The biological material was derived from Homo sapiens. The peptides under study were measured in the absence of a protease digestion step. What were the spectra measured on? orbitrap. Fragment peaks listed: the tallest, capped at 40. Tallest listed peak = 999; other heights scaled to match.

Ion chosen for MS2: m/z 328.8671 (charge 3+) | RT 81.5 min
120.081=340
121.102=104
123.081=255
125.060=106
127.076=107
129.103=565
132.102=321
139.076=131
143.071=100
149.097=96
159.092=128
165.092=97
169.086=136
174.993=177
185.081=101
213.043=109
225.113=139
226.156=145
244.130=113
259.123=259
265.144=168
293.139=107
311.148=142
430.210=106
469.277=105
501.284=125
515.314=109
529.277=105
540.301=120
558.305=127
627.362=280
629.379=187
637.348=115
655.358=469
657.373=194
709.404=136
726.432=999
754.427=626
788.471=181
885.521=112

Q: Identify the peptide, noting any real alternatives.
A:
  VPKDKWVL (near certain)

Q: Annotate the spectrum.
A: 132.102 -> y1 +L, 788.471 -> y6, 885.521 -> y7 +P, 754.427 -> b6, 726.432 -> a6, 159.092 -> immonium W

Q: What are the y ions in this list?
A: y1, y6 and y7.

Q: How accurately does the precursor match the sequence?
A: Error in ppm: -0.9 (calculated m/z 328.8674).

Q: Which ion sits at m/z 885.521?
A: m/z 885.521, ion y7, the last 7 residues (PKDKWVL), charge 1+.